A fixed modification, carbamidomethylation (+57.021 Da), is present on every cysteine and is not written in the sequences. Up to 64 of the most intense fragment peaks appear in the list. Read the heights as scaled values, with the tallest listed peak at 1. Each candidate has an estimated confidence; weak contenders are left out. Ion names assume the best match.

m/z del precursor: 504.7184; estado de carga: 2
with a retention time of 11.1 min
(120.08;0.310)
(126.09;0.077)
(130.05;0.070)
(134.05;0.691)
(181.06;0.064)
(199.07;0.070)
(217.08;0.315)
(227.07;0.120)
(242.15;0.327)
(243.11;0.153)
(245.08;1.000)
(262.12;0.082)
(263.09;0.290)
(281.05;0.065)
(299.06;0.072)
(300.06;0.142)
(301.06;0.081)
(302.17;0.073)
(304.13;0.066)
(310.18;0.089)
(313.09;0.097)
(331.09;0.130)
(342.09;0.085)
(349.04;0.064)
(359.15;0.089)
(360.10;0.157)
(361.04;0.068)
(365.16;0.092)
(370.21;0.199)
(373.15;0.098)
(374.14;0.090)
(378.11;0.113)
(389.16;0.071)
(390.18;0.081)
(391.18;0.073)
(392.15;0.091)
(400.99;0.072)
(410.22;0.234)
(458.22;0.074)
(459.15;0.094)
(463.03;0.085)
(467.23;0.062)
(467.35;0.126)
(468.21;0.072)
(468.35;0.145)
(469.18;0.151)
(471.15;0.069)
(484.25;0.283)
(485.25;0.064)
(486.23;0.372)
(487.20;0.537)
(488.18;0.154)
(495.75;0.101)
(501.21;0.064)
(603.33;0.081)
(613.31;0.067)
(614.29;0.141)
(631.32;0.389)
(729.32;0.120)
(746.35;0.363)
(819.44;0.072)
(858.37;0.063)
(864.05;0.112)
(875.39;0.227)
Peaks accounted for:
mz,ion
134.05,y1
263.09,y2
378.11,y3
242.15,b2
370.21,b3
484.25,b4
631.32,b5
746.35,b6
875.39,b7
245.08,y2-H2O
360.10,y3-H2O
467.23,b4-NH3
613.31,b5-H2O
614.29,b5-NH3
729.32,b6-NH3
858.37,b7-NH3
603.33,a5
243.11,int(QN)
262.12,int(NF)
390.18,int(QNF)
392.15,int(FDE)
120.08,imm. F
485.25,b4 M+1
Call: LQQNFDED, almost certain
PTMs: none
Explained intensity: 53%
Bonds covered: 6 of 7
Precursor neutral mass: 1007.422 Da

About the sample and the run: The sample originates from Homo sapiens. Protease: none. Frag. method: HCD.